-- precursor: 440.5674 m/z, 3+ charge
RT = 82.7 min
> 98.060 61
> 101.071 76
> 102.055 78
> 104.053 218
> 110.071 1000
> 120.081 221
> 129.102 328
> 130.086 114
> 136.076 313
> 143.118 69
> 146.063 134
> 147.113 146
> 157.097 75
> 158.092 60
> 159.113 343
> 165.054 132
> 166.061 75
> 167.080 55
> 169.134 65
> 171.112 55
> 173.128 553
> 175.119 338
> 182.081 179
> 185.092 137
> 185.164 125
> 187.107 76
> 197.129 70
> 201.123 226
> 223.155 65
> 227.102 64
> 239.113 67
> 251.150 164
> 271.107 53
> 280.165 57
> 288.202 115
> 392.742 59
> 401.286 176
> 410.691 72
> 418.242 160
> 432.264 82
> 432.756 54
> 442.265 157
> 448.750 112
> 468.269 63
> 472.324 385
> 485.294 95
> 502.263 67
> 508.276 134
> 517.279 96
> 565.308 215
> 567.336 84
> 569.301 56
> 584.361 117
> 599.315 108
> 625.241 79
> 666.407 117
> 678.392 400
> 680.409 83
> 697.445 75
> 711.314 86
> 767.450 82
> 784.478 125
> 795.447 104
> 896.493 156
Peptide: [Acetyl]-MLHTEGHALLR
Confidence in the match: firm, 99%
Modified residues: acetylation on the N-terminus | Formula: C57H94N18O16S | Calculated mass: 1318.6816 Da | Mass error: -0.9 ppm | Explained intensity: 37% | Cleavages seen: 9 of 10 | Source protein: Ankyrin repeat domain 34A (Ankrd34a, B2RW11) | Protein positions: 1-11 | Protein's organism: Mus musculus | Precursor neutral mass: 1318.680 Da | Order taken from the database: M1-L2
Peak assignments:
> 98.060 61 = ?
> 101.071 76 = ?
> 102.055 78 = imm E
> 104.053 218 = imm M
> 110.071 1000 = imm H
> 120.081 221 = ?
> 129.102 328 = ?
> 130.086 114 = ?
> 136.076 313 = ?
> 143.118 69 = ?
> 146.063 134 = a1
> 147.113 146 = ?
> 157.097 75 = ?
> 158.092 60 = y1-NH3
> 159.113 343 = ?
> 165.054 132 = ?
> 166.061 75 = ?
> 167.080 55 = ?
> 169.134 65 = ?
> 171.112 55 = ?
> 173.128 553 = ?
> 175.119 338 = y1
> 182.081 179 = ?
> 185.092 137 = ?
> 185.164 125 = ?
> 187.107 76 = ?
> 197.129 70 = ?
> 201.123 226 = ?
> 223.155 65 = ?
> 227.102 64 = ?
> 239.113 67 = ?
> 251.150 164 = ?
> 271.107 53 = ?
> 280.165 57 = ?
> 288.202 115 = y2
> 392.742 59 = ?
> 401.286 176 = y3
> 410.691 72 = ?
> 418.242 160 = ?
> 432.264 82 = ?
> 432.756 54 = ?
> 442.265 157 = ?
> 448.750 112 = y8²⁺
> 468.269 63 = ?
> 472.324 385 = y4
> 485.294 95 = ?
> 502.263 67 = ?
> 508.276 134 = y9-H2O²⁺
> 517.279 96 = y9²⁺
> 565.308 215 = y10-NH3²⁺
> 567.336 84 = ?
> 569.301 56 = ?
> 584.361 117 = ?
> 599.315 108 = ?
> 625.241 79 = ?
> 666.407 117 = y6
> 678.392 400 = ?
> 680.409 83 = ?
> 697.445 75 = ?
> 711.314 86 = b6
> 767.450 82 = ?
> 784.478 125 = ?
> 795.447 104 = y7
> 896.493 156 = y8

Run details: The specimen is from Mus musculus. Sample conditions: material: whole brain lysate immunoprecipitate; treatment: control IgG IP; extract: gel plug in-gel tryptic digest. Digested with trypsin. Mass spectrometer: Q Exactive Plus.